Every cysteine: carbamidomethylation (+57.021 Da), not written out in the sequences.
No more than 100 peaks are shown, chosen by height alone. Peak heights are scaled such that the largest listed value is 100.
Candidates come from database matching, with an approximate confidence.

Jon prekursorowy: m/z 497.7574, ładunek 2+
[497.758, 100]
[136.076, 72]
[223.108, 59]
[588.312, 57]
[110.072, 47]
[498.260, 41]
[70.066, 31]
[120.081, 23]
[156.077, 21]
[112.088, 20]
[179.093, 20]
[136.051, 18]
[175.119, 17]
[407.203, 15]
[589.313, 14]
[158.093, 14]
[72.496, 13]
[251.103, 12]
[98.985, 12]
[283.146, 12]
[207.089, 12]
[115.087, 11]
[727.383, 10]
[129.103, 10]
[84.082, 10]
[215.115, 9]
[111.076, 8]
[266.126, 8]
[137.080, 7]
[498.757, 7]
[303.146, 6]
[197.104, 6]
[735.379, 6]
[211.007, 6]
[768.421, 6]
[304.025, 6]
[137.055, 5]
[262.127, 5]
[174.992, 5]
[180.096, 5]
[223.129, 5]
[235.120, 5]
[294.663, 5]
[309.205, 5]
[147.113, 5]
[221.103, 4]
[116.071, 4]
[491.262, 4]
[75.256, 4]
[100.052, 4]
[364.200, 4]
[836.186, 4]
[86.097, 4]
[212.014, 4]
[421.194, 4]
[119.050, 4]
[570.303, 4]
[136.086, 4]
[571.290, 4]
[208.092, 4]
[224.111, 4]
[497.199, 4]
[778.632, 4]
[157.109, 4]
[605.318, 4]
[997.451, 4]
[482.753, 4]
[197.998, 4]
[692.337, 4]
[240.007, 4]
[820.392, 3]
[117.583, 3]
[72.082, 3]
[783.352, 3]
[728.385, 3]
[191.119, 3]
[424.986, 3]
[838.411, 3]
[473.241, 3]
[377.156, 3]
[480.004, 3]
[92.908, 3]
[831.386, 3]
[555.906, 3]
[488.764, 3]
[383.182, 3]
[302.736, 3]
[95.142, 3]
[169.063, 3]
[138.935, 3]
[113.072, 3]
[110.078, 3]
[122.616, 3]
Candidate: SYRPTSAGR (95%)
Modifications: none; Molecular formula: C41H67N15O14; Error: +1.1 ppm; Intensity explained: 55%; Cleavages seen: 5 of 8
Fragment ions:
70.066  imm. P
112.088  imm. R-17
136.076  imm. Y
137.080  imm. Y 13C
157.109  y1-18
158.093  y1-17
175.119  y1
215.115  y2-17
223.108  a2
224.111  a2 13C
251.103  b2
294.663  y6(2+)
364.200  y7-17(2+)
407.203  b3
473.241  y5-18
491.262  y5
497.758  prec(2+)
498.260  prec(2+) 13C
498.757  prec(2+) 13C2
570.303  y6-18
571.290  y6-17
588.312  y6
589.313  y6 13C
692.337  b6
727.383  y7-17
728.385  y7-17 13C
820.392  b8

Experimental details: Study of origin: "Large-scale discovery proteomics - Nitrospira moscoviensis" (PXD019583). The sample material stems from Nitrospira moscoviensis. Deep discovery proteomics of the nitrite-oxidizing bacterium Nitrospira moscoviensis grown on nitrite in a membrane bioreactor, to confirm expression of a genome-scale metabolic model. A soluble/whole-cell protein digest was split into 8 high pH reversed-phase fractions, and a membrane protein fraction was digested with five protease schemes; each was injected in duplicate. Proteins were subjected to digestion with trypsin. Mass spectrometer used: Q Exactive.